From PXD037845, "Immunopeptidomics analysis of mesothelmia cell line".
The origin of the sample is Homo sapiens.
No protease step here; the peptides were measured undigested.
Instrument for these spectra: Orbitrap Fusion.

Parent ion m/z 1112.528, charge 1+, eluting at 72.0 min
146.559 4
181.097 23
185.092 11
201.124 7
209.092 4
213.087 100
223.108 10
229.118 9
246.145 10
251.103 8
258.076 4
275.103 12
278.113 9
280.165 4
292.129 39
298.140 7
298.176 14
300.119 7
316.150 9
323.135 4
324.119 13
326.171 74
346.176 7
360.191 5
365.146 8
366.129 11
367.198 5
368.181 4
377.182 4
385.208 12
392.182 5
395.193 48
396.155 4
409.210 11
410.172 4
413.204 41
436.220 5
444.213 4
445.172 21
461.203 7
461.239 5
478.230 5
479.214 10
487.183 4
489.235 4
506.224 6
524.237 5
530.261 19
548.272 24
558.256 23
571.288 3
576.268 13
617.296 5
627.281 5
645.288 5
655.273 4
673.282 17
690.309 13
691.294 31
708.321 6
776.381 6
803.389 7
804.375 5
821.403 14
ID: YQPDLSYNL
Assignment confidence: fairly high, 90%
PTMs: none | Chemical formula: C51H73N11O17 | Theoretical neutral mass: 1111.5186 Da | Explained intensity: 13% | Bonds covered: 4 of 8 | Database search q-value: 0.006 | Measured neutral mass: 1111.521 Da
Peak identities:
246.15 y2
292.13 b2
409.21 y3
478.23 y4-H2O
479.21 y4-NH3
487.18 b4-NH3
617.30 b5
803.39 y7-H2O
804.38 y7-NH3
821.40 y7